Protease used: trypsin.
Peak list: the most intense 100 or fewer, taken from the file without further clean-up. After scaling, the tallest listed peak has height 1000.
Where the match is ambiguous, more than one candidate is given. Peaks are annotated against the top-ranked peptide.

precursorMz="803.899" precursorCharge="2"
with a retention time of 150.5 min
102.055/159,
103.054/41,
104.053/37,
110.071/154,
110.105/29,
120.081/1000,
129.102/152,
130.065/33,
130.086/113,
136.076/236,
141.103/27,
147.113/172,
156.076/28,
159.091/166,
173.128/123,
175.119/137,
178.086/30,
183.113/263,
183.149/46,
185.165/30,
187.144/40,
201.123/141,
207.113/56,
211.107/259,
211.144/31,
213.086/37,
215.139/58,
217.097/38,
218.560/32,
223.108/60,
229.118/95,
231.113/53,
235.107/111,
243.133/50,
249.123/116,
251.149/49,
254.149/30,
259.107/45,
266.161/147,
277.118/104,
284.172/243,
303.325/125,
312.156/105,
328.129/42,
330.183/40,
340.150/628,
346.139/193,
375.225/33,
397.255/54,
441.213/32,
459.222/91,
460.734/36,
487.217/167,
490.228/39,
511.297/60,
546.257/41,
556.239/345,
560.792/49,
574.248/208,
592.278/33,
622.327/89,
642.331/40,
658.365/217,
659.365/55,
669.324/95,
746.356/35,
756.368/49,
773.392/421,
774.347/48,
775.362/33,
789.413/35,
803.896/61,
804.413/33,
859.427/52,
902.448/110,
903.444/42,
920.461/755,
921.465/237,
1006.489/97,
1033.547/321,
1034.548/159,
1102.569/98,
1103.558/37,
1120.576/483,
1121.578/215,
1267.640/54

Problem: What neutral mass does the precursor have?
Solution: Taking the proton mass 1.00728 off the m/z and then multiplying by 2 gives 1605.783 Da.

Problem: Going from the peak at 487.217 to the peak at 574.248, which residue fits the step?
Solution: A residue mass of 87.032, that of serine (S), matches the observed gap of 87.031.

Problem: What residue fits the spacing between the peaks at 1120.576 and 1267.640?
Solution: Measured gap 147.064 versus residue mass 147.068: a match to phenylalanine (F).

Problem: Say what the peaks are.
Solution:
y1 147.113
y2 284.172
y3 397.255
y4 511.297
y5 658.365
y6 773.392
y7 920.461
y7(2+) 460.734
y8 1033.547
y9 1120.576
y9(2+) 560.792
y10 1267.640
b2 211.107
b3 340.150
b4 487.217
b5 574.248
y1-H2O 129.102
y1-NH3 130.086
y2-H2O 266.161
y6-NH3 756.368
y7-H2O 902.448
y9-H2O 1102.569
y9-NH3 1103.558
b5-H2O 556.239
b6-H2O 669.324
a2 183.113
a3 312.156
a4 459.222
a5 546.257
p(2+) 803.896
internal-SL-CO 173.128
internal-SL 201.123
internal-FS-CO 207.113
internal-FS-H2O 217.097
internal-VE 229.118
internal-FS 235.107
internal-EF-CO 249.123
internal-LH 251.149
internal-EF-H2O 259.107
internal-EF 277.118
internal-DFNL 490.228
immonium E 102.055
immonium H 110.071
immonium F 120.081
y5 M+1 659.365
y7-H2O M+1 903.444
y7 M+1 921.465
y8 M+1 1034.548
y9 M+1 1121.578

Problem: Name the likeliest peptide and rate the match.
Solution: (-17.03)-QVEFSLFDFNLHK
ID confidence: near certain, 99%

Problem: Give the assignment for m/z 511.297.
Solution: The m/z 511.297 peak is y4, meaning the last 4 residues (NLHK), charge 1+.

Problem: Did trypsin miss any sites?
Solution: None present.

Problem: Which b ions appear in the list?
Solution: b2, b3, b4 and b5.